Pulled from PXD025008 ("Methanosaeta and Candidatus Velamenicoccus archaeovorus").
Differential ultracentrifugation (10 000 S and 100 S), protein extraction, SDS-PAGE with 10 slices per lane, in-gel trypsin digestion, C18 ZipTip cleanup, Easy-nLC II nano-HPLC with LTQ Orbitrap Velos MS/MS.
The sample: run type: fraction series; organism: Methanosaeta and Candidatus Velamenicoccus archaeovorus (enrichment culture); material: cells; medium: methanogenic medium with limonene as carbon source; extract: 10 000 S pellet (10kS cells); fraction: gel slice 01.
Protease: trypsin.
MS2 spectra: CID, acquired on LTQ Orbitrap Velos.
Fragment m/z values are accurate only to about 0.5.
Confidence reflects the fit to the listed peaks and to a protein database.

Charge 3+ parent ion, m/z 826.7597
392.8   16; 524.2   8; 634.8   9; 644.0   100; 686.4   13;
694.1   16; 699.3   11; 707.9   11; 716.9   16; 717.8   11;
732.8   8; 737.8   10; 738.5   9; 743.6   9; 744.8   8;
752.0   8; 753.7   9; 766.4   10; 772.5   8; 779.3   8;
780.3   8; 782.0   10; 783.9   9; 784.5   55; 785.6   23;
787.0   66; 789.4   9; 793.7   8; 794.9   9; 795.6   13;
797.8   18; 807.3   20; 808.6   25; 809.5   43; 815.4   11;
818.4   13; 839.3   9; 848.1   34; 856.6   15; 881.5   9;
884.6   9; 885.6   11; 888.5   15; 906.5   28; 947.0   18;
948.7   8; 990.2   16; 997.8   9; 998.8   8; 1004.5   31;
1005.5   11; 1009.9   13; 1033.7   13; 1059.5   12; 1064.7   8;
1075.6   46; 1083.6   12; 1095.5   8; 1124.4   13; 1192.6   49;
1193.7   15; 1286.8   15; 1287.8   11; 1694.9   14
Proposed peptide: LVSLSSGYVSAQPNAGYPQVVEGR
How sure: confident
Modifications: none
Chemical formula: C109H172N30O36
Intensity explained: 62%
Backbone bonds with an ion: 13 of 23
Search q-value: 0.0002
Observed mass: 2477.257 Da
Residues whose order the peaks leave open: L1-L4, S6-Y8, P13-N14, G16-Y17, P18-V20, G23-R24
Peak labels:
392.8   16 <y7 2+>; 524.2   8 <?>; 634.8   9 <?>; 644.0   100 <y12 2+>; 686.4   13 <?>;
694.1   16 <?>; 699.3   11 <?>; 707.9   11 <y13 2+>; 716.9   16 <?>; 717.8   11 <?>;
732.8   8 <?>; 737.8   10 <b15 2+>; 738.5   9 <?>; 743.6   9 <y14 2+>; 744.8   8 <?>;
752.0   8 <?>; 753.7   9 <?>; 766.4   10 <b16 2+ or y7-H2O>; 772.5   8 <?>; 779.3   8 <a8>;
780.3   8 <?>; 782.0   10 <?>; 783.9   9 <?>; 784.5   55 <y7>; 785.6   23 <y7 iso1>;
787.0   66 <y15 2+>; 789.4   9 <b8-H2O>; 793.7   8 <?>; 794.9   9 <?>; 795.6   13 <?>;
797.8   18 <?>; 807.3   20 <b8>; 808.6   25 <?>; 809.5   43 <?>; 815.4   11 <?>;
818.4   13 <?>; 839.3   9 <?>; 848.1   34 <b17 2+>; 856.6   15 <?>; 881.5   9 <?>;
884.6   9 <?>; 885.6   11 <?>; 888.5   15 <b9-H2O>; 906.5   28 <b9>; 947.0   18 <?>;
948.7   8 <?>; 990.2   16 <y19 2+>; 997.8   9 <?>; 998.8   8 <?>; 1004.5   31 <y9>;
1005.5   11 <y9 iso1>; 1009.9   13 <b20 2+>; 1033.7   13 <y20 2+>; 1059.5   12 <b21 2+>; 1064.7   8 <b11>;
1075.6   46 <y10>; 1083.6   12 <?>; 1095.5   8 <?>; 1124.4   13 <b22 2+>; 1192.6   49 <b12>;
1193.7   15 <b12 iso1>; 1286.8   15 <y12>; 1287.8   11 <y12 iso1>; 1694.9   14 <b17>